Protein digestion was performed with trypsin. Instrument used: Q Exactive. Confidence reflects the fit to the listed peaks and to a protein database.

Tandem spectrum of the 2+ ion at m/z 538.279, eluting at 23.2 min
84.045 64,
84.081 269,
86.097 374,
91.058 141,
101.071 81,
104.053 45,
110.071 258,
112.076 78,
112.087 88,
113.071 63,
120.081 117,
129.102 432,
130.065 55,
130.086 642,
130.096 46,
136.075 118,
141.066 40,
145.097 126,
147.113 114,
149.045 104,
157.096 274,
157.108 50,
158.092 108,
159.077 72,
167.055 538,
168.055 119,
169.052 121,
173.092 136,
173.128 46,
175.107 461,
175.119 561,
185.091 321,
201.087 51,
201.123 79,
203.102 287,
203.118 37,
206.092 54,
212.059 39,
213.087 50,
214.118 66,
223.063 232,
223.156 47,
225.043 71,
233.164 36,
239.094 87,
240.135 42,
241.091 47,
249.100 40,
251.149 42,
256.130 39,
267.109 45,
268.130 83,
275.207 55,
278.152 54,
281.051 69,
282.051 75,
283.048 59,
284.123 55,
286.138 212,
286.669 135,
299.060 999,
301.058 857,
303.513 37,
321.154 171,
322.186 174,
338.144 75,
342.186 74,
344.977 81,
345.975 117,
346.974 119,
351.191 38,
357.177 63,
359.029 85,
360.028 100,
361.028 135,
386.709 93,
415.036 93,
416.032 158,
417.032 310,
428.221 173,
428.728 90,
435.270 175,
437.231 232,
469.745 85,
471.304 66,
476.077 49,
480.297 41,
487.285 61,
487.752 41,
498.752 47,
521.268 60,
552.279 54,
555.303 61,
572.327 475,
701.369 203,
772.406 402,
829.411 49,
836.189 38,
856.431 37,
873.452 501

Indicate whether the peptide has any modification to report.
Negative.

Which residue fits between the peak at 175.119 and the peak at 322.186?
It works out to 147.067, which fits phenylalanine (F) (residue mass 147.068).

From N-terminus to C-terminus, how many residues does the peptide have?
Length: 9 residues.

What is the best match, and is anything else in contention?
#1 TTTAEHLFR | confident

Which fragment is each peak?
imm(E-H2O) = 84.045 | imm(L/I) = 86.097 | imm(H) = 110.071 | imm(R-NH3) = 112.087 | imm(F) = 120.081 | y1-H2O = 157.108 | y1-NH3 = 158.092 | a2 = 175.107 | y1 = 175.119 | b2-H2O = 185.091 | b2 = 203.102 | y4-NH3^2 = 278.152 | b3-H2O = 286.138 | y4^2 = 286.669 | y2 = 322.186 | int. AEH = 338.144 | y5-H2O^2 = 342.186 | y5^2 = 351.191 | b4-H2O = 357.177 | y6^2 = 386.709 | y7-H2O^2 = 428.221 | y3 = 435.270 | y7^2 = 437.231 | y8^2 = 487.752 | y4-NH3 = 555.303 | y4 = 572.327 | y5 = 701.369 | y6 = 772.406 | y7-NH3 = 856.431 | y7 = 873.452

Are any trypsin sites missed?
Zero.